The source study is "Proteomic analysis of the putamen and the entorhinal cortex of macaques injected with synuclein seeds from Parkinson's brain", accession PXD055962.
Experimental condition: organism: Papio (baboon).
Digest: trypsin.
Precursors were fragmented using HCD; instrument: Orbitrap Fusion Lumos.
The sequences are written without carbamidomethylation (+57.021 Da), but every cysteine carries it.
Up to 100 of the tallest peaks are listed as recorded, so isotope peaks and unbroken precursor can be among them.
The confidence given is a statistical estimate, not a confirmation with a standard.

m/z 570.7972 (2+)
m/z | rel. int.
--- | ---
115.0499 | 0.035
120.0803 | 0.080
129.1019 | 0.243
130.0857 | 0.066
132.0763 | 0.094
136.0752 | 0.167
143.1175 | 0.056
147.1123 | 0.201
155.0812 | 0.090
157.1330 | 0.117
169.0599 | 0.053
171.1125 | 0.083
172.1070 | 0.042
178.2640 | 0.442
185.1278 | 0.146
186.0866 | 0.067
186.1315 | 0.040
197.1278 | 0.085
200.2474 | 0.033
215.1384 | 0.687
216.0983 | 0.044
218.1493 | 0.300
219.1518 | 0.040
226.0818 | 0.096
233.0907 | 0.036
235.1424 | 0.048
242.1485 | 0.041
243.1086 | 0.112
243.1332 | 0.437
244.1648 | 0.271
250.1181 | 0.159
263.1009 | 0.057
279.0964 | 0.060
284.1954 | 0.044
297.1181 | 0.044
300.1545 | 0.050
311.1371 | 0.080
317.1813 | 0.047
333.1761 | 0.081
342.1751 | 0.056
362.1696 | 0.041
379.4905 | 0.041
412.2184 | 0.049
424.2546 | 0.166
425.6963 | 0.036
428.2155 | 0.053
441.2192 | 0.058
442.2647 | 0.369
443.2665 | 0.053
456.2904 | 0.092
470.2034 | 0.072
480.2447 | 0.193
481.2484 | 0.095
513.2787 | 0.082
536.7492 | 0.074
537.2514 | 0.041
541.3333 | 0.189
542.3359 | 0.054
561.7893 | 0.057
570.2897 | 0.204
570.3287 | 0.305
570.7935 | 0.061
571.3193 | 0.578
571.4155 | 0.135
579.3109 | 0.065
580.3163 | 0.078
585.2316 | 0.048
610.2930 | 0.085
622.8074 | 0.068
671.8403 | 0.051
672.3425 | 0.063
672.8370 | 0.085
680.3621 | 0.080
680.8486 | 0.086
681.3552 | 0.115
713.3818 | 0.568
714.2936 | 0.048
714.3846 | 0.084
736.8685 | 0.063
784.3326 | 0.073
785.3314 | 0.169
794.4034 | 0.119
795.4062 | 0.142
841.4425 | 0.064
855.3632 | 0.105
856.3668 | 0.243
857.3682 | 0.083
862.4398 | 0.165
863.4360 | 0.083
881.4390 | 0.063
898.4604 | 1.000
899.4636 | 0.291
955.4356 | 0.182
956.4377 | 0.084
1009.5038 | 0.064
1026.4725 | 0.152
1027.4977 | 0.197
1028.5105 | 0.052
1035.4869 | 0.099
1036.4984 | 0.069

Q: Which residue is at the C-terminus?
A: Lysine, written K.

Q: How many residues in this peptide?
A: 11 amino acid residues.

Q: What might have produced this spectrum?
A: LEGQGDVPTPK
Confidence: 0.99

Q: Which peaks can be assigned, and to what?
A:
898.4604 y9
215.1384 a2
713.3818 y7
243.1332 b2
442.2647 y4
899.4636 y9 isotope
244.1648 y2
129.1019 y1-H2O
147.1123 y1
1027.4977 y10
541.3333 y5
424.2546 y4-H2O
243.1086 int(GQG)
197.1278 int(VP)
714.3846 y7 isotope
186.0866 int(GQ)
130.0857 y1-NH3
841.4425 y8
881.4390 y9-NH3
570.7935 parent++
441.2192 y9-NH3++
561.7893 parent-H2O++
542.3359 y5 isotope
428.2155 b4
443.2665 y4 isotope
300.1545 b3
412.2184 y8-H2O++

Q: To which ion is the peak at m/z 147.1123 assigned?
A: It is y1 at m/z 147.1123: the last residue (K), charge 1+.

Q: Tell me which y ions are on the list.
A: y1, y2, y4, y5, y7, y8, y9 and y10.

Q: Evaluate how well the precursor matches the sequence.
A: Theoretical m/z 570.7984; mass error -2.1 ppm.